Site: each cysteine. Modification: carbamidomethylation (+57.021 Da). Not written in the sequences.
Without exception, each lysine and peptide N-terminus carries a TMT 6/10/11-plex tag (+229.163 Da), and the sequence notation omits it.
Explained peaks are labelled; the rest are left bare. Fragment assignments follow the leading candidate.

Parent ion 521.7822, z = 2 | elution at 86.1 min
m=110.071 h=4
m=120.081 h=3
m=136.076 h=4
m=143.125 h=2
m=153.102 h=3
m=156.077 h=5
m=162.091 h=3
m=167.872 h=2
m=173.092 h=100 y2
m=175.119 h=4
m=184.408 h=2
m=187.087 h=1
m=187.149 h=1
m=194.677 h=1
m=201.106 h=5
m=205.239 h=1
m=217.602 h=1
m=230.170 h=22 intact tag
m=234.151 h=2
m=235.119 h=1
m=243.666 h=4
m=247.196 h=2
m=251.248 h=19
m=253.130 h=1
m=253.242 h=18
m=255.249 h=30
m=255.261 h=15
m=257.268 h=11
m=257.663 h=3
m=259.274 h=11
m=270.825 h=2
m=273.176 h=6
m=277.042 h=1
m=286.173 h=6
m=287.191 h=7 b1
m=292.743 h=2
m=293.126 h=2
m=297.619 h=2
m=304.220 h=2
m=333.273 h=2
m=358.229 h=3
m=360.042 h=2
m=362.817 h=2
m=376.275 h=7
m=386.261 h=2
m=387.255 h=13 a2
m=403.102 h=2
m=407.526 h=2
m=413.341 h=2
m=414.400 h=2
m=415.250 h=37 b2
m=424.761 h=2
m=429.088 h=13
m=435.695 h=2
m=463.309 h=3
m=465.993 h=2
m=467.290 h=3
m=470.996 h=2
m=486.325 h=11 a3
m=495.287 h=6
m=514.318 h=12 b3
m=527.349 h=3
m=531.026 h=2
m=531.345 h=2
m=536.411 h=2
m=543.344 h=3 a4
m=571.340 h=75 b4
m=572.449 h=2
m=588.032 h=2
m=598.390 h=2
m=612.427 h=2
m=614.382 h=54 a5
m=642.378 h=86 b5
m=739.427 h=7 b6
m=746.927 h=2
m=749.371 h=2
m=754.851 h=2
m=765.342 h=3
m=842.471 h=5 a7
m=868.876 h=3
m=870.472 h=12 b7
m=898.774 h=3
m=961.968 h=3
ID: GQVGAPMPG
Match confidence: 99%
Chemical formula: C42[13C]4H76N11[15N]O13S | Calculated monoisotopic mass: 1041.5480 Da | Precursor error: +1.8 ppm | Backbone bonds with an ion: 7 of 8 | Specificity: one end was not made by the enzyme | Residues the ladder does not order: P8-G9

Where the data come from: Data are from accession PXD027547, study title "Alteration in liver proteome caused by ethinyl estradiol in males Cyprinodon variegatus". The sample was prepared from Cyprinodon variegatus. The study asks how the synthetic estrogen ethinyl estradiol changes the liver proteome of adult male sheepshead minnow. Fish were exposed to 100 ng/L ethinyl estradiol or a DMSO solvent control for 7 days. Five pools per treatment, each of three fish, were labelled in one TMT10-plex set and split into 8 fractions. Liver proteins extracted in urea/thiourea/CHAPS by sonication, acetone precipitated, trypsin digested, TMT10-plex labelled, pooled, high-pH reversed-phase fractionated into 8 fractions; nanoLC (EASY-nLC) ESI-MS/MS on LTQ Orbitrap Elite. Recorded for this sample: run type: fraction series; material: liver; sex: male; TMT mix: 5 ethinyl estradiol 100 ng/L pools and 5 solvent control (DMSO) pools; time: 7 days exposure. Protease used: trypsin. Spectra from LTQ Orbitrap Elite.